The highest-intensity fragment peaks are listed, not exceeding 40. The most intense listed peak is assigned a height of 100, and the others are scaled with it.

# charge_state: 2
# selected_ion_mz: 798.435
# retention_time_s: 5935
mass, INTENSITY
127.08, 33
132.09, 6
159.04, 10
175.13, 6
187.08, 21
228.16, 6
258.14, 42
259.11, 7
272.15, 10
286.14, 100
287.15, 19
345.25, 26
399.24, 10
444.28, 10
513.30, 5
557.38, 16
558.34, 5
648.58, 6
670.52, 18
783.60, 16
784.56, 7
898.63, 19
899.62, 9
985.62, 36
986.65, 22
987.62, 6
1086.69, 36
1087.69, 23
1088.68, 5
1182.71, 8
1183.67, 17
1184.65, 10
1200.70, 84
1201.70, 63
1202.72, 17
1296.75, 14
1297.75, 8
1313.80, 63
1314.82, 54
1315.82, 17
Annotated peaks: {"b2": 187.08, "y12": 1296.75, "y2 or a3": 272.15, "a2": 159.04, "y12+i": 1297.75, "y1": 175.13}
Proposed peptide: EGLRRGLPSSSPSPR
Match probability: 0.85
PTMs: none
Formula: C66H114N24O22
Calculated mass: 1594.8540 Da
Share of listed intensity explained: 8%
Cleavages seen: 3 of 14
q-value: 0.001
Stretches of unproven order: E1-G2, R4-P14

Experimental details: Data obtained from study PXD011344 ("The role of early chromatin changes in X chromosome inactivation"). The sample was prepared from Mus musculus. Sample conditions: strain: TX1072 female embryonic stem cell line or derived clone; material: embryonic stem cell nuclear extract; extract: anti-FLAG immunoprecipitation, on-bead digest. The protease used was trypsin. Acquisition: HCD on Orbitrap Fusion. Expect fragment mass errors of up to 0.5 m/z.